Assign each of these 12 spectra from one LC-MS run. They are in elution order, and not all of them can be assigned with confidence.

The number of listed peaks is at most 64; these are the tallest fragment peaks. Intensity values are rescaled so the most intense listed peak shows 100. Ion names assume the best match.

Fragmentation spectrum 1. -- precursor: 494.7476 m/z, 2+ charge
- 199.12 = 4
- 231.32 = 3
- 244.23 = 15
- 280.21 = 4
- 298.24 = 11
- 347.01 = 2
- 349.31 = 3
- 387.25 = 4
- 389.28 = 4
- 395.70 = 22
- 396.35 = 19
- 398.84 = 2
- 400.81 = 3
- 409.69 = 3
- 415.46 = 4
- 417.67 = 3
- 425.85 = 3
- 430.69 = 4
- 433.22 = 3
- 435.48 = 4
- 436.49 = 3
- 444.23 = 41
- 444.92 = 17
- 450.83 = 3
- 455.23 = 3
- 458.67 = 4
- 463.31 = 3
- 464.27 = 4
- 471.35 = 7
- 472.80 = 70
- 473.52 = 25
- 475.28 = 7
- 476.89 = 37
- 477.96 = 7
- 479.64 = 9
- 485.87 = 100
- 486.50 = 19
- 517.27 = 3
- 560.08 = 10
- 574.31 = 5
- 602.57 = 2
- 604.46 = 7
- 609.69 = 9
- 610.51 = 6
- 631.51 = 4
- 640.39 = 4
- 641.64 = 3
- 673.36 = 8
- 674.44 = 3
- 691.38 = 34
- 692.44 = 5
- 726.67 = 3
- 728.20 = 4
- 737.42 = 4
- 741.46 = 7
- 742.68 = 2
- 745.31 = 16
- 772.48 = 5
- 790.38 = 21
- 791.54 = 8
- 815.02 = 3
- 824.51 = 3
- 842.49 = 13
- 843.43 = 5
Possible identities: unknown

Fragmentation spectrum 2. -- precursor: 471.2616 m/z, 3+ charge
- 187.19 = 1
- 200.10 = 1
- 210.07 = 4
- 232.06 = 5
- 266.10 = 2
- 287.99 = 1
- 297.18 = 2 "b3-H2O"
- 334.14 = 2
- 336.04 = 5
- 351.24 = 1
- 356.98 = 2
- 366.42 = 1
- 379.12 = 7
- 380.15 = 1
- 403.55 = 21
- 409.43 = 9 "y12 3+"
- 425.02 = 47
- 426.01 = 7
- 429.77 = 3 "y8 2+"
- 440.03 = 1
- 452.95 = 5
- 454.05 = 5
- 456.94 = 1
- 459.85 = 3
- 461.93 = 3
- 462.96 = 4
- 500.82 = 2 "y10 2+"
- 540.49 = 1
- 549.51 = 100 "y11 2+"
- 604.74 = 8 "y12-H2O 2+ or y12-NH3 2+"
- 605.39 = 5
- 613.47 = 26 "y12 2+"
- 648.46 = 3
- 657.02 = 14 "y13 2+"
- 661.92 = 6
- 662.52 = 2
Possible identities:
  VSQPAAANDLAAKR	90%

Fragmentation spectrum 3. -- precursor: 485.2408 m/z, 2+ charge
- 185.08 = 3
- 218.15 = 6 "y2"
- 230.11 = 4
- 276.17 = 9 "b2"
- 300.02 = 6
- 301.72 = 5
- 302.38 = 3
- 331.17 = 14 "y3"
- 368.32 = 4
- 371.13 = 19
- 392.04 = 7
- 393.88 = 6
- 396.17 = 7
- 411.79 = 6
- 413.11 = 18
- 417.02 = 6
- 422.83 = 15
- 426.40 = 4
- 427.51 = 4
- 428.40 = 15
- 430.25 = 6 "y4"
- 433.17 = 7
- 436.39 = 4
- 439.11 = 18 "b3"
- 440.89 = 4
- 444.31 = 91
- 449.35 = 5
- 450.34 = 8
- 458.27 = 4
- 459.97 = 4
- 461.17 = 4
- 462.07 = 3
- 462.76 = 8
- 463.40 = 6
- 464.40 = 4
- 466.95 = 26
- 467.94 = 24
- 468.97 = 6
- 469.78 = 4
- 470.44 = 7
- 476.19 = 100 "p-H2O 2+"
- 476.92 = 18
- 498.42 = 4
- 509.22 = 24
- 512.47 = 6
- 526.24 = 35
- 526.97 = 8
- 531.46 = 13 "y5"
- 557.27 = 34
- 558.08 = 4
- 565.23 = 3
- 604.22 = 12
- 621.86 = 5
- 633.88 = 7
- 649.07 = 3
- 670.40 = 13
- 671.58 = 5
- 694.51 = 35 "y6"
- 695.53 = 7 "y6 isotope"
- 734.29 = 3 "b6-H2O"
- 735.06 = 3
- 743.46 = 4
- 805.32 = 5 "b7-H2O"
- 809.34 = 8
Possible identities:
  C(cam)DYTVIAK	95%

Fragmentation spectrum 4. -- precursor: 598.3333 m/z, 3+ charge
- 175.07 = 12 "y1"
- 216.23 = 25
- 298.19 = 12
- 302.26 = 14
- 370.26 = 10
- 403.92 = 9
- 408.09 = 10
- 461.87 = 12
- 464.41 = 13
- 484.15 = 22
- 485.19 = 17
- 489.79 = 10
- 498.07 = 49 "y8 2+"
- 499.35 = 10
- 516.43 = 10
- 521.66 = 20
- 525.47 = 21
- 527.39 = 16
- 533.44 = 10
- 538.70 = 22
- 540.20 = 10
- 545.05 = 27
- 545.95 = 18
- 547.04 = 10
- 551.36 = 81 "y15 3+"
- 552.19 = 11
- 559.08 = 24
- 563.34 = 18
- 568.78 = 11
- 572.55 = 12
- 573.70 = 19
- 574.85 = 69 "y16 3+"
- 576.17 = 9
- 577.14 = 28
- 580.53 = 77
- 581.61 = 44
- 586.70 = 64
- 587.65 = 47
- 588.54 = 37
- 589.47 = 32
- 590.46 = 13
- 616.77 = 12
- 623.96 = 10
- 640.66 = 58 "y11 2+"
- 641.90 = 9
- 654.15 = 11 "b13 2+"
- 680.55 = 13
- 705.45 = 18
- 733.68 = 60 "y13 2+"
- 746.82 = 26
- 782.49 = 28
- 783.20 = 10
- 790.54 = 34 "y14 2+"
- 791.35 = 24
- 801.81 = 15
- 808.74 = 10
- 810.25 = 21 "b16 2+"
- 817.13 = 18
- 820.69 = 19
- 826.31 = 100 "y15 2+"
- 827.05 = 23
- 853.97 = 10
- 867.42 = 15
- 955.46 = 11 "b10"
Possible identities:
  AAANGEGIDRHLTALKR	90%

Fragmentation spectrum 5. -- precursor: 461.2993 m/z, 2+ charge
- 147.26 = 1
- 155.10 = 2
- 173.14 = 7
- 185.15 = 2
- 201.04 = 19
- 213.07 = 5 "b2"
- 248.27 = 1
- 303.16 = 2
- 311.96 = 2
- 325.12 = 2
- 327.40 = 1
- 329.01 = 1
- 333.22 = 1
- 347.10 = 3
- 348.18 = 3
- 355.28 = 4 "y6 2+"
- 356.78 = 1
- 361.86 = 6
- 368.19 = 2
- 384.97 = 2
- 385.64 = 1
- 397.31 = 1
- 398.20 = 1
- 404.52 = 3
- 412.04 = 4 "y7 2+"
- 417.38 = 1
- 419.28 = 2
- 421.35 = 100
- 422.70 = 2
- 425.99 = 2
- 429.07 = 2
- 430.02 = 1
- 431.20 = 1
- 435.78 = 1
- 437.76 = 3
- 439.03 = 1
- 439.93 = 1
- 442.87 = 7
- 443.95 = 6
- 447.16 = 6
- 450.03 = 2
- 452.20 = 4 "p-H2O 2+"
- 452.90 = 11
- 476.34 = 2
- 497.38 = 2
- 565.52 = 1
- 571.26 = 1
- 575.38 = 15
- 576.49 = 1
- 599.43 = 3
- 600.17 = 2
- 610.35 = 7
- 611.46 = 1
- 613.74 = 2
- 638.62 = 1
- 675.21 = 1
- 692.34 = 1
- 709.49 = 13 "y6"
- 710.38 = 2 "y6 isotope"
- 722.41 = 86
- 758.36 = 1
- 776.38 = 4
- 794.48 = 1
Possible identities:
  VLVINVHK	85%

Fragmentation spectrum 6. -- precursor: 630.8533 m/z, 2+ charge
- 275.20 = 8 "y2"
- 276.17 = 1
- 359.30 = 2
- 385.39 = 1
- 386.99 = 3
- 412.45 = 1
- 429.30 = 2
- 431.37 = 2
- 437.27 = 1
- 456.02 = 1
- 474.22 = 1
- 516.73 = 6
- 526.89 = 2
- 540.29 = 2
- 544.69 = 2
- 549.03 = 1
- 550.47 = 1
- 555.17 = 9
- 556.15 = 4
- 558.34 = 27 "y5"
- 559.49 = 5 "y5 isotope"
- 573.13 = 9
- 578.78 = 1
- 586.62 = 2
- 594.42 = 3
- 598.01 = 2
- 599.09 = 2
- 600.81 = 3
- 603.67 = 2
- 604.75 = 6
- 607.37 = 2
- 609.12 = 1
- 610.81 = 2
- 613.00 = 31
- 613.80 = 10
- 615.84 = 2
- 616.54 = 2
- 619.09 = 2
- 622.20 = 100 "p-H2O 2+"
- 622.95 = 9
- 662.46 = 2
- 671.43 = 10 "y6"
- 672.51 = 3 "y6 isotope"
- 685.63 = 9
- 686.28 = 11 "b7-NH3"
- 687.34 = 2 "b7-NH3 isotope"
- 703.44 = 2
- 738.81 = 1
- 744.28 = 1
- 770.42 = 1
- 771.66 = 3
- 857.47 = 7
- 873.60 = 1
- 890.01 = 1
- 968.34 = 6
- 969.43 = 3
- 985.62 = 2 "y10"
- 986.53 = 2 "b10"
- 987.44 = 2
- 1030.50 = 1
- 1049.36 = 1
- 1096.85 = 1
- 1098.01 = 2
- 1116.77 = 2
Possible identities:
  QFGASVIPGEKK	98%

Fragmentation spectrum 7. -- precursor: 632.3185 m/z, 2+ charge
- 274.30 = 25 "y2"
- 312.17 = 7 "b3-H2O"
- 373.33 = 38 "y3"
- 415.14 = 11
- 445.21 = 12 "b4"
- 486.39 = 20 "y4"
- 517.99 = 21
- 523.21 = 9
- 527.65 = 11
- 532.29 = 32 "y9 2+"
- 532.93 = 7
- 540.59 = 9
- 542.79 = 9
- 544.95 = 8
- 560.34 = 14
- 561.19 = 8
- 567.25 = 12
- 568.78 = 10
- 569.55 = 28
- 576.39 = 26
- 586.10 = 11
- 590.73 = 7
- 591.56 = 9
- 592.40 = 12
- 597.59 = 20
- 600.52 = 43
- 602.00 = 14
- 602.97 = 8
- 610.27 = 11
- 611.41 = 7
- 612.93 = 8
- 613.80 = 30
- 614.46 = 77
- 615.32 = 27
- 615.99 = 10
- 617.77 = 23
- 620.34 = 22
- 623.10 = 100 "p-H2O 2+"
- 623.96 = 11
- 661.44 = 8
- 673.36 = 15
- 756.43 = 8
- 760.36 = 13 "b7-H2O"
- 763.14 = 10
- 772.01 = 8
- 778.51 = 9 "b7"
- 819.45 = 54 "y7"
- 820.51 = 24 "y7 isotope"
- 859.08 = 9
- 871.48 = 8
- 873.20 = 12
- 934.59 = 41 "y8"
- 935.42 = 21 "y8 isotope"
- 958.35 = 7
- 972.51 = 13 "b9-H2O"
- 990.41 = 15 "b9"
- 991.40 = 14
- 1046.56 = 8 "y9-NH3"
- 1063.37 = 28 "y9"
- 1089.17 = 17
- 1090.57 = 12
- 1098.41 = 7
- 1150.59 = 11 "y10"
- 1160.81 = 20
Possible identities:
  LSEDGEM(ox)IVVR	99%

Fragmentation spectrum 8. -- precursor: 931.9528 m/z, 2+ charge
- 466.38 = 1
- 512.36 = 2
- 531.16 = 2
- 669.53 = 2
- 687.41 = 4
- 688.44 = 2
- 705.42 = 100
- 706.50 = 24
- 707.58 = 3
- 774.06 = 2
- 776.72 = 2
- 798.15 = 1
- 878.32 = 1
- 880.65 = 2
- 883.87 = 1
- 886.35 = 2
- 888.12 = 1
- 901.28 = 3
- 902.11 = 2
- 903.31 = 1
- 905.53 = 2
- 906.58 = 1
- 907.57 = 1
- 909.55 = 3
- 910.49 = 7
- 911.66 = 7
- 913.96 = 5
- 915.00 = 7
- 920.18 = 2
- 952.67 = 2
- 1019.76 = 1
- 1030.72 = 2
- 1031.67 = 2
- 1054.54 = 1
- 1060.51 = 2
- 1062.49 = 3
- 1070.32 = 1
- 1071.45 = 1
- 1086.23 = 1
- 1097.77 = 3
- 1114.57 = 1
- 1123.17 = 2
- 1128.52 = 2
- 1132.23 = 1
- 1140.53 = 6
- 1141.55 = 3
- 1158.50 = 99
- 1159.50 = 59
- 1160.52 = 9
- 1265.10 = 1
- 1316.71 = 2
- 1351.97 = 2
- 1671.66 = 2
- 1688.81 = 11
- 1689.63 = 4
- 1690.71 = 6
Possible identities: no confident match

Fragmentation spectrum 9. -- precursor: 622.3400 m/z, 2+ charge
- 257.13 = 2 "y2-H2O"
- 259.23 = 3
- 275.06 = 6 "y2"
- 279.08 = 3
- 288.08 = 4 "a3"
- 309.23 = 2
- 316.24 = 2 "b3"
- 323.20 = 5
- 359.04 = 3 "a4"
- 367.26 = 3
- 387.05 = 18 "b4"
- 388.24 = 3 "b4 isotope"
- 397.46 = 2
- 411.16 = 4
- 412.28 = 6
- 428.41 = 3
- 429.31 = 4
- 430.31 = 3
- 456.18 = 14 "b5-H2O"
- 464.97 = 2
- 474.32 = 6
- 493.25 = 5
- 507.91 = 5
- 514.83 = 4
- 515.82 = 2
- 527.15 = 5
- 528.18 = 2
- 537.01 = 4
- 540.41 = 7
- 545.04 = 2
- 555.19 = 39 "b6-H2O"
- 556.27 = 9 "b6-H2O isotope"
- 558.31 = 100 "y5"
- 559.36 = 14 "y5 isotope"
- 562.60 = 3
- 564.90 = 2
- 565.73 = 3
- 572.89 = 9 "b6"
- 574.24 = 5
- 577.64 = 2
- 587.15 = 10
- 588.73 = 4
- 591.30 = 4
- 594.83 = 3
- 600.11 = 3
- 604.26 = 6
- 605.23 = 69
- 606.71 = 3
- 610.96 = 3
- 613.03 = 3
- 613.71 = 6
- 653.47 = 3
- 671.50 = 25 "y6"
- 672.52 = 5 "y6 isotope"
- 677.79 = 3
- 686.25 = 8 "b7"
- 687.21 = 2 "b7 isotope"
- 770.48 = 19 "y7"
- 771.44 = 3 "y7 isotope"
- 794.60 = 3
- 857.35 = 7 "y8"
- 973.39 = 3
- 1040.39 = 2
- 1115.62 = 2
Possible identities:
  (pyro)-QFGASVIPGEKK	98%

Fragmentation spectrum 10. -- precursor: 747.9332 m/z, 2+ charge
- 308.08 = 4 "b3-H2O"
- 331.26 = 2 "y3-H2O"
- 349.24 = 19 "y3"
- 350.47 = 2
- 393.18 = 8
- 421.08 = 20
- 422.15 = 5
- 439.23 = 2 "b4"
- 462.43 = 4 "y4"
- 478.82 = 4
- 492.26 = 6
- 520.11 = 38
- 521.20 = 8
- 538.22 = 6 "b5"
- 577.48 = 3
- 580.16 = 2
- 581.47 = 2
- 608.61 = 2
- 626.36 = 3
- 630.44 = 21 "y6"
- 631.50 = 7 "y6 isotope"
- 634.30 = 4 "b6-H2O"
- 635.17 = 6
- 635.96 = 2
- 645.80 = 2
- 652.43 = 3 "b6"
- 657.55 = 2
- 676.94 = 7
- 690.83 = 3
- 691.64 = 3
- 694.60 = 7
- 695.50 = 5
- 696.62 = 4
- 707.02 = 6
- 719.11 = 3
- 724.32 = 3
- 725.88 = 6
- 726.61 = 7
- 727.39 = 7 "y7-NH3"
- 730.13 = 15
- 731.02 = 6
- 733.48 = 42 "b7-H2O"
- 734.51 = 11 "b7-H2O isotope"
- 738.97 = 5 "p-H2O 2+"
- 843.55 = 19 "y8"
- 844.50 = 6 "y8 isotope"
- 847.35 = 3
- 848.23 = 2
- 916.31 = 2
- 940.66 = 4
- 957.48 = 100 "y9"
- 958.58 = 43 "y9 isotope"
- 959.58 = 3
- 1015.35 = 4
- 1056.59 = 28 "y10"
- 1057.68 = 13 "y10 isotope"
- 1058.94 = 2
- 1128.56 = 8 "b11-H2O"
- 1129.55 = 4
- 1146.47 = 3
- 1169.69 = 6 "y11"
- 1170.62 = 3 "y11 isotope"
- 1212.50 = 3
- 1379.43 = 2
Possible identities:
  EPVLVNVNPAITTK	99%

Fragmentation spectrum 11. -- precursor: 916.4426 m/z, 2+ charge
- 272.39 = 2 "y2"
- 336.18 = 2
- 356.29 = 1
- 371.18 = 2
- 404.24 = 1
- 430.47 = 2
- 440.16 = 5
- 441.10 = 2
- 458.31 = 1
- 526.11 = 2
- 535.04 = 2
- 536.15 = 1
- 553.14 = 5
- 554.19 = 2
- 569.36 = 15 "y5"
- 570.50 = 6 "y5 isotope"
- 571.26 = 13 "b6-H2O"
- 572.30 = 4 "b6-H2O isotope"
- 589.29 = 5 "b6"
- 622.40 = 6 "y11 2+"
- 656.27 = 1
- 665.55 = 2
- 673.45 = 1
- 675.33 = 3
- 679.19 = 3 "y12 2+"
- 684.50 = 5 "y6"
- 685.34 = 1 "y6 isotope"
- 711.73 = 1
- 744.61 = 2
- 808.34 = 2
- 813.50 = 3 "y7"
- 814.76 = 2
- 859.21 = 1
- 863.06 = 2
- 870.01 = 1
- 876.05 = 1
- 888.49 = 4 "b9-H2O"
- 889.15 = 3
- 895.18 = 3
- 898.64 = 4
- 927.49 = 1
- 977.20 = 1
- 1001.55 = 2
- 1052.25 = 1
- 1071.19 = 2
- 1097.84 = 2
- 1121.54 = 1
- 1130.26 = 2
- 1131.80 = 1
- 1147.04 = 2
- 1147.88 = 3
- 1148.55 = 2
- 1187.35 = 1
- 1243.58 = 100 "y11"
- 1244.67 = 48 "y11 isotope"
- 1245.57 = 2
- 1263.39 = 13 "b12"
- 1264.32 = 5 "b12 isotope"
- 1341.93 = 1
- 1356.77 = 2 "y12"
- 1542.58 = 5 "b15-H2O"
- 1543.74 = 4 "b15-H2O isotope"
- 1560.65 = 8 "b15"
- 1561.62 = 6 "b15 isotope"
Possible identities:
  SEDGSIPGYLEDPTVPR	99%

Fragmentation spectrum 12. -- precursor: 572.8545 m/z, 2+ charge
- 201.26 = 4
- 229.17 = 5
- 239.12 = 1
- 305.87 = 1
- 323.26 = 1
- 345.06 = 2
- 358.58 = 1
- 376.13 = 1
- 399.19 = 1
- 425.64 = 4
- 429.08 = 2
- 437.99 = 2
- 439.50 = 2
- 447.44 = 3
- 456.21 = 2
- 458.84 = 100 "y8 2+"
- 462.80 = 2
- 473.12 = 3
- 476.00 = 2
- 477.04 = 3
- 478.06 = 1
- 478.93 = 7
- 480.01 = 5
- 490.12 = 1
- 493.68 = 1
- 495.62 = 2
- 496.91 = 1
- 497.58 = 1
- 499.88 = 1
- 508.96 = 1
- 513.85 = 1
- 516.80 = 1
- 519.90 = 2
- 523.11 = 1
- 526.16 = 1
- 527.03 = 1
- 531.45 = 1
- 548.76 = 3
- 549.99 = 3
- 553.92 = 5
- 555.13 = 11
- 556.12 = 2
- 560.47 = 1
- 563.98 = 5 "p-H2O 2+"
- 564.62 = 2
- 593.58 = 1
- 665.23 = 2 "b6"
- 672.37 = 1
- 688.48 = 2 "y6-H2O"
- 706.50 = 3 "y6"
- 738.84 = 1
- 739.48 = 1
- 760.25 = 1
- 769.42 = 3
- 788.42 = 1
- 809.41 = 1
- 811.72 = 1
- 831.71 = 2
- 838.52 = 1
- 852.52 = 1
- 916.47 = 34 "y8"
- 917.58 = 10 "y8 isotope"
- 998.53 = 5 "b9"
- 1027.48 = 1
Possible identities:
  VEPLLIYAVK	90%

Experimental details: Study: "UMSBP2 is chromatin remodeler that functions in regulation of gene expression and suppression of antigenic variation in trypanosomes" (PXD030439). This sample is of Trypanosoma brucei origin. Experimental condition: material: cell lysate; treatment: affinity pull-down with TbUMSBP2 bait; extract: high-salt eluate, SDS-PAGE gel band, tryptic digest. Protein cleavage by trypsin. Instrument: LTQ Orbitrap; fragmentation: CID. MS2 resolution: low (0.5 m/z tolerance).